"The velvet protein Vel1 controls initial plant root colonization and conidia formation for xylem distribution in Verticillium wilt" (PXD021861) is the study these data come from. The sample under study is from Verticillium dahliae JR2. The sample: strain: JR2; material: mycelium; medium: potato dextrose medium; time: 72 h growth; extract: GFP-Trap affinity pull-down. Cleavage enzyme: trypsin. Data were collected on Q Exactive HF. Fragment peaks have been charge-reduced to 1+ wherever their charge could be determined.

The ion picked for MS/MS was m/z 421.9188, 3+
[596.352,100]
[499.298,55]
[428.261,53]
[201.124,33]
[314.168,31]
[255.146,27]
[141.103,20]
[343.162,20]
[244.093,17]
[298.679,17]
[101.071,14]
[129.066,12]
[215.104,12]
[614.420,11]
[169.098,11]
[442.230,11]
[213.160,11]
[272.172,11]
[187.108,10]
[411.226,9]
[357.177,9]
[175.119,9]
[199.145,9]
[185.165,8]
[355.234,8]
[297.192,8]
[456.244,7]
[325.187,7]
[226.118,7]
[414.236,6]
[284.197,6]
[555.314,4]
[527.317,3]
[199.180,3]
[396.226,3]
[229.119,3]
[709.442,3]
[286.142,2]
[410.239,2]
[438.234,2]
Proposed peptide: GADVVLIPAGVPR (confidence 99%)
Modified residues: none
Calculated mass: 1262.7347 Da
Precursor error: -0.1 ppm
Share of listed intensity explained: 77%
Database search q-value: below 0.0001
Protein match: Malate dehydrogenase (BJF96_g5591, A0A2J8CJ05)
Position in protein: 87-99
Observed mass: 1262.735 Da
Peak assignments: 101.071 -> a2; 129.066 -> b2; 141.103 -> internal PA-28; 169.098 -> internal PA; 175.119 -> y1; 185.165 -> internal VL-28; 187.108 -> internal DV-28; 199.145 -> internal VV; 213.160 -> internal VL; 215.104 -> internal DV; 226.118 -> internal PAG; 244.093 -> b3; 255.146 -> y2-17; 272.172 -> y2; 286.142 -> internal ADV; 298.679 -> y6^2; 325.187 -> internal PAGV; 343.162 -> b4; 414.236 -> a5; 428.261 -> y4; 442.230 -> b5; 499.298 -> y5; 527.317 -> a6; 555.314 -> b6; 596.352 -> y6; 709.442 -> y7